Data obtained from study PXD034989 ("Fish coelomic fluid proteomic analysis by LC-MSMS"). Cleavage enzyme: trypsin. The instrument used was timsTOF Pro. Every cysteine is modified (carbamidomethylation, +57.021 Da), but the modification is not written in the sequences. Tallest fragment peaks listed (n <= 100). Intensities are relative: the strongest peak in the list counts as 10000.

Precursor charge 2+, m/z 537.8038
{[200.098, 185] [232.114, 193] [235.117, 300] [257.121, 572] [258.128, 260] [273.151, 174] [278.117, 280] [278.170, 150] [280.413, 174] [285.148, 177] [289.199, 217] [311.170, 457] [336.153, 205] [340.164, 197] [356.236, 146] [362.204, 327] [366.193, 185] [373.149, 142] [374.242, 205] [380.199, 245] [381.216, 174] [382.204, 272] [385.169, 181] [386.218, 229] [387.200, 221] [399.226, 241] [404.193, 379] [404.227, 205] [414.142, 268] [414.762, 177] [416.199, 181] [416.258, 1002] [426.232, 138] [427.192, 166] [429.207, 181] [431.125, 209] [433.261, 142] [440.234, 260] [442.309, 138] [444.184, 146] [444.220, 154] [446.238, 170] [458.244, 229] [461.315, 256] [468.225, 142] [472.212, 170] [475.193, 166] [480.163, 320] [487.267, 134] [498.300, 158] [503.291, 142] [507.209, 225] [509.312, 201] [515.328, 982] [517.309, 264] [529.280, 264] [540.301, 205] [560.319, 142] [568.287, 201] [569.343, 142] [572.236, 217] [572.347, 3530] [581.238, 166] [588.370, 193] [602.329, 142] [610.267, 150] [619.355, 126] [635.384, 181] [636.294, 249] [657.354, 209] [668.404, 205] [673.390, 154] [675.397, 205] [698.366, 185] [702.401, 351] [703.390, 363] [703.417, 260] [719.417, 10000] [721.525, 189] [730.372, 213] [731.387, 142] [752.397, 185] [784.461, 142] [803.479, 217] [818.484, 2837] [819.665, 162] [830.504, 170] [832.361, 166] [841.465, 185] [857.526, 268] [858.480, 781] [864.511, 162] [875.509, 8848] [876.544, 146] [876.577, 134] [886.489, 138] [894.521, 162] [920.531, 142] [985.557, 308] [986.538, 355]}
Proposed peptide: AQGVFGVQLR
Reliability: very high, 99%
Other candidates: -
Chemical formula: C48H79N15O13; Theoretical neutral mass: 1073.5982 Da; Bond coverage: 6 of 9
Annotated peaks: 416.258: y3, 515.328: y4, 572.347: y5, 719.417: y6, 818.484: y7, 875.509: y8, 257.121: b3, 498.300: y4-NH3, 858.480: y8-NH3, 986.538: y9-NH3